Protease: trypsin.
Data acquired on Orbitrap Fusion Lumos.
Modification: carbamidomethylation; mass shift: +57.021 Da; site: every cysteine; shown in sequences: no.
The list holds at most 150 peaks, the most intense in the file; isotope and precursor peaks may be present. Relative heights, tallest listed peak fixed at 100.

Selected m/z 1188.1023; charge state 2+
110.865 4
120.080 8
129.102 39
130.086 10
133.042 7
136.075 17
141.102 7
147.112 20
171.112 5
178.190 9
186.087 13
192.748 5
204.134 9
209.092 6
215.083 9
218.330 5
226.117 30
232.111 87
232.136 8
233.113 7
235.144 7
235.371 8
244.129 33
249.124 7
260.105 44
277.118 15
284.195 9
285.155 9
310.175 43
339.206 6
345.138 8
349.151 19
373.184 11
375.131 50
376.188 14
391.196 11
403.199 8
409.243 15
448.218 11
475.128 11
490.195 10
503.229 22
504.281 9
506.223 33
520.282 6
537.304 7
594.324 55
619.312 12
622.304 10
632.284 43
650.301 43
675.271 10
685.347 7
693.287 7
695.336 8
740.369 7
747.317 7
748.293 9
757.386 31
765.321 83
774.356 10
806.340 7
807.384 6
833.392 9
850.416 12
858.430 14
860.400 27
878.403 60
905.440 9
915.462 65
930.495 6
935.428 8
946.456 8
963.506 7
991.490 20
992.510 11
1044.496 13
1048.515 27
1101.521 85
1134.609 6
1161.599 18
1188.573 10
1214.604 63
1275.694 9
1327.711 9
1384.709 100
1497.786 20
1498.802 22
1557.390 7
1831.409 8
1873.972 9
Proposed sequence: CVDKFDIIGIIGEGTYGQVYK
P(correct): 0.99
Close rivals: -
Molecular formula: C108H167N25O33S
Matched intensity: 80%
Bonds covered: 19 of 20
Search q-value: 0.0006
Measured neutral mass: 2374.190 Da
What each peak is: 120.08 immonium F; 129.10 y1-18; 130.09 y1-17; 133.04 a1; 136.08 immonium Y; 147.11 y1; 171.11 IG internal; 186.09 GQ internal; 232.11 a2; 233.11 a2 13C; 244.13 DK internal; 260.11 b2; 284.20 IIG internal; 285.16 GQV internal; 310.18 y2; 345.14 GEGT internal; 349.15 YGQ internal; 375.13 b3; 376.19 FDI internal; 391.20 DKF internal; 409.24 y3; 448.22 YGQV internal; 503.23 b4; 504.28 KFDI internal; 506.22 DKFD internal; 520.28 y4-17; 537.30 y4; 594.32 y5; 622.30 a5; 632.28 b5-18; 650.30 b5; 740.37 y6-17; 747.32 b6-18; 748.29 b6-17; 757.39 y6; 765.32 b6; 850.42 a7; 858.43 y7; 860.40 b7-18; 878.40 b7; 915.46 y8; 991.49 b8; 992.51 y18-17(2+); 1044.50 y9; 1048.52 b9; 1101.52 y10; 1161.60 b10; 1214.60 y11; 1384.71 y13; 1497.79 y14; 1498.80 y14 13C